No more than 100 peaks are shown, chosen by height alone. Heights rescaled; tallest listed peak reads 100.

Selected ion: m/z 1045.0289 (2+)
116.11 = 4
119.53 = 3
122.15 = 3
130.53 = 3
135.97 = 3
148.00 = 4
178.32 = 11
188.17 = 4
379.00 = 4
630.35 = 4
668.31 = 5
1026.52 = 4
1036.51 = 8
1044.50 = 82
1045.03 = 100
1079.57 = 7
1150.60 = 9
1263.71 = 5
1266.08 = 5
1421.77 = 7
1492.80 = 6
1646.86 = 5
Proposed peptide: PGGQEQASALAALQAQQQHR
Match confidence: 90%
Mods: none
Chemical formula: C86H141N31O30
Precursor error: -1.3 ppm
Cleavages seen: 5 of 19
Precursor neutral mass: 2088.043 Da
Cleavage: one end was not made by the enzyme
Peaks accounted for: 1079.57 y(9)+, 1150.60 y(10)+, 1263.71 y(11)+, 1421.77 y(13)+, 1492.80 y(14)+, 668.31 b(7)+, 1036.51 parent-NH3++, 1045.03 parent++

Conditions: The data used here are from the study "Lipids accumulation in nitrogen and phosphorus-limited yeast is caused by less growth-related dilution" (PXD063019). The study's record names Yarrowia lipolytica and Rhodotorula toruloides. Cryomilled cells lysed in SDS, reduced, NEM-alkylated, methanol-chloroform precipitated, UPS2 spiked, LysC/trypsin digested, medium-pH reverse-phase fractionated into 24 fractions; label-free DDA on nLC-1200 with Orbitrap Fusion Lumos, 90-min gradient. Conditions of this sample: strain: IFO0880; material: cells; method: label-free data-dependent acquisition, Orbitrap Fusion Lumos. Digestion enzyme: trypsin. Acquired with HCD fragmentation.